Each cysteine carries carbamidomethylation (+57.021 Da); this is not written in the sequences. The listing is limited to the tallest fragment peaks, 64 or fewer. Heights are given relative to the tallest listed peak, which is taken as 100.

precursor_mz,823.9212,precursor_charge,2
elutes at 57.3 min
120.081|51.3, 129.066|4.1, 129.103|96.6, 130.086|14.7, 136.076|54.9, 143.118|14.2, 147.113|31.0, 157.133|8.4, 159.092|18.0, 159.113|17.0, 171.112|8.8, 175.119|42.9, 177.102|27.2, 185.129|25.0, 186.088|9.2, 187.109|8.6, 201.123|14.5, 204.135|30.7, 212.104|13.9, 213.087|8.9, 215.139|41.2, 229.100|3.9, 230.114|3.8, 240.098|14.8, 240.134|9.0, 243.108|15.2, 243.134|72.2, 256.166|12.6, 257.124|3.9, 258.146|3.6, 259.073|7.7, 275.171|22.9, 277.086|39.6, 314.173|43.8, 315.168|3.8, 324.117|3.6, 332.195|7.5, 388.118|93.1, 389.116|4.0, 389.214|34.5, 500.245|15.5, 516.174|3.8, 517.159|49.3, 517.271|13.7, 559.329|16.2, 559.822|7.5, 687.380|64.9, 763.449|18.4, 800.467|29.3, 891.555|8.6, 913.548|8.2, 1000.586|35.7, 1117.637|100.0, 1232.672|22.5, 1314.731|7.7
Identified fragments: 147.11 (y1), 204.14 (y2), 275.17 (y3), 389.21 (y4), 517.27 (y5), 687.38 (y7), 800.47 (y8), 913.55 (y9), 1000.59 (y10), 129.10 (y1-H2O), 130.09 (y1-NH3), 187.11 (y2-NH3), 258.15 (y3-NH3), 500.25 (y5-NH3), 240.10 (b2-H2O), 388.12 (b3-NH3), 516.17 (b4-H2O), 517.16 (b4-NH3), 230.11 (a2), 243.11 (internal-NAG)
Peptide call: QEM[Oxidation]ELSLIGLQNAGK, probability 0.99
PTMs: oxidation on M3; Elemental formula: C69H119N19O25S; Matched intensity: 44%; Cleavages seen: 9 of 14; Neutral mass: 1645.828 Da; Order not shown by the fragments: Q1-L5, G9-L10
Apparently also in the isolation window: IEAVDPEKNLITFR (2+, m/z 822.95): 175.12 (y1), 243.13 (b2), 314.17 (b3), 763.45 (y6), 1117.64 (y9), 1232.67 (y10)

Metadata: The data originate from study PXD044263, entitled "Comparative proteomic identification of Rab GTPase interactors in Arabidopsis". Sample organism: Arabidopsis thaliana. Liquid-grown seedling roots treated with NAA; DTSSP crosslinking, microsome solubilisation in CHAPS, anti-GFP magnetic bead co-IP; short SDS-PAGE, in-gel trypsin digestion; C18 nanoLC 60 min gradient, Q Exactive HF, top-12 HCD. Peptides were generated by digestion with trypsin.